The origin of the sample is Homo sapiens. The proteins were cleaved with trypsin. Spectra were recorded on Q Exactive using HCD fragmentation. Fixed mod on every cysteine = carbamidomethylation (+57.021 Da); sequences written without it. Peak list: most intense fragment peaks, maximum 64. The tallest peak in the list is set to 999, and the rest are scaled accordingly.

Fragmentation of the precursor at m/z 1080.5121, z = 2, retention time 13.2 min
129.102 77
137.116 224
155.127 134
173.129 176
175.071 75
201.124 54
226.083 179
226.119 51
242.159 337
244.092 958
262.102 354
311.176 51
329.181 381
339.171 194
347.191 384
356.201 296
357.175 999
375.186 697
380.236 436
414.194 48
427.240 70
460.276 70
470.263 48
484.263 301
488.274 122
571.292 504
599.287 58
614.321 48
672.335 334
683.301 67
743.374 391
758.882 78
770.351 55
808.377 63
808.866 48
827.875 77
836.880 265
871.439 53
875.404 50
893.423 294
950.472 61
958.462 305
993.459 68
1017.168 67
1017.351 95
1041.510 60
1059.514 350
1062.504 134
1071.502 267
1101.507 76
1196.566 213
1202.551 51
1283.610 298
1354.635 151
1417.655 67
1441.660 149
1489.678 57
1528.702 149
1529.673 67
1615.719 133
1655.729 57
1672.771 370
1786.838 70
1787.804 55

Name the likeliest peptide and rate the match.
1. SSSIIGSSSASHTSQATSGANSK[Label:13C(6)15N(2)] [99%]

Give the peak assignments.
y1-18 at 137.116 | y1 at 155.127 | internal SI-28 at 173.129 | b2 at 175.071 | internal SI at 201.124 | y2 at 242.159 | b3-18 at 244.092 | b3 at 262.102 | y3-17 at 339.171 | a4 at 347.191 | y3 at 356.201 | b4-18 at 357.175 | b4 at 375.186 | y4 at 427.240 | a5 at 460.276 | b5-18 at 470.263 | y5 at 484.263 | b5 at 488.274 | y6 at 571.292 | b7-18 at 614.321 | y7 at 672.335 | y8 at 743.374 | y17^2+ at 808.377 | y18-18^2+ at 827.875 | y18^2+ at 836.880 | y9 at 871.439 | y19^2+ at 893.423 | y10 at 958.462 | y11-18 at 1041.510 | y11 at 1059.514 | prec-18^2+ at 1071.502 | b12 at 1101.507 | y12 at 1196.566 | b13 at 1202.551 | y13 at 1283.610 | y14 at 1354.635 | b15 at 1417.655 | y15 at 1441.660 | y16 at 1528.702 | y17 at 1615.719 | y18-17 at 1655.729 | y18 at 1672.771 | b20-18 at 1786.838 | b20-17 at 1787.804

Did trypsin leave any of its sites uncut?
No missed cleavages.

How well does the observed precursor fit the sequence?
theoretical_mz=1080.5164; error=-3.9 ppm.